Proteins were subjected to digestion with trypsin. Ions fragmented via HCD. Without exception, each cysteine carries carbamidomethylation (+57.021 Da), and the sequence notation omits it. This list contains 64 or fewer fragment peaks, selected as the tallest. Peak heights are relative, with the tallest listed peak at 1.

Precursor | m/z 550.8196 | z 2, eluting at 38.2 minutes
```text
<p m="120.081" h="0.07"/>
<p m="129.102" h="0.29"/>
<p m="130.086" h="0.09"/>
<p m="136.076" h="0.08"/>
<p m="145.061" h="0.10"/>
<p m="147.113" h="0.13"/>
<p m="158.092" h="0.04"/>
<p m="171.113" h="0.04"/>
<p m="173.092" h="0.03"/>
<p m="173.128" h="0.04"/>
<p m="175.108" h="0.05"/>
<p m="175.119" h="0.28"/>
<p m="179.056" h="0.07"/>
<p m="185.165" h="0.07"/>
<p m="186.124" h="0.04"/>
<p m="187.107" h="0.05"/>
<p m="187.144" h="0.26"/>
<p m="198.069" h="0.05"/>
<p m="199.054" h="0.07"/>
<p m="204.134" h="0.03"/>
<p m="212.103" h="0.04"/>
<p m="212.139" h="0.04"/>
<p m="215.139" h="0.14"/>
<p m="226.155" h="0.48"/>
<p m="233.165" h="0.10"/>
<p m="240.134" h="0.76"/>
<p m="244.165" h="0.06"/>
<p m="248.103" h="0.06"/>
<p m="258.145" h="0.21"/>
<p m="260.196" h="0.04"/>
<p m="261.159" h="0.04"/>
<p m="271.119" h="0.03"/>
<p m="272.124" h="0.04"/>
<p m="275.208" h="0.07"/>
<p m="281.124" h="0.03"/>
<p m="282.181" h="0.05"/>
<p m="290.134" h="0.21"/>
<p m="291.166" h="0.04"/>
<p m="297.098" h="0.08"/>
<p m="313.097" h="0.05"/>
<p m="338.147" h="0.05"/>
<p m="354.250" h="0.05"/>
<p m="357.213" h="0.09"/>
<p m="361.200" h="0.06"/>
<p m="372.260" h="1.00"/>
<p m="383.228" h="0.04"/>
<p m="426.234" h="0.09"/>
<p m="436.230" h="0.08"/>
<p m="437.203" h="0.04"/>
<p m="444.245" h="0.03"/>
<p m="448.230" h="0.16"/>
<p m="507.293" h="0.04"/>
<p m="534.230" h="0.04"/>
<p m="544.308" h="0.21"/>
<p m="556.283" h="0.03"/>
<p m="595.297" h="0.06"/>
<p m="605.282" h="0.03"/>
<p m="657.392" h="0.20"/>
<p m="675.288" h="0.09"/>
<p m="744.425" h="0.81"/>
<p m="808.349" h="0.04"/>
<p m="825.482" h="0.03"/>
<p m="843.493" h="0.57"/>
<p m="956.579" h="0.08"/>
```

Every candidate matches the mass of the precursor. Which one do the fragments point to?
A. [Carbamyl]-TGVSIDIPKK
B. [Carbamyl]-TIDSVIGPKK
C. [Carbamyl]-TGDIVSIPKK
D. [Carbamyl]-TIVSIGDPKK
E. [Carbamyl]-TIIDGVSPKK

D, i.e. [Carbamyl]-TIVSIGDPKK. Count of matched b and y ions: 5 for A, 7 for B, 5 for C, 12 for D and 7 for E.

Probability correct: 0.99
What each peak is: 147.113 y1+, 275.208 y2+, 372.260 y3+, 544.308 y5+, 657.392 y6+, 744.425 y7+, 843.493 y8+, 956.579 y9+, 145.061 b1+, 258.145 b2+, 357.213 b3+, 444.245 b4+, 129.102 y1-H2O+, 130.086 y1-NH3+, 354.250 y3-H2O+, 825.482 y8-H2O+, 240.134 b2-H2O+, 426.234 b4-H2O+, 171.113 int IG, 187.107 int VS, 226.155 int PK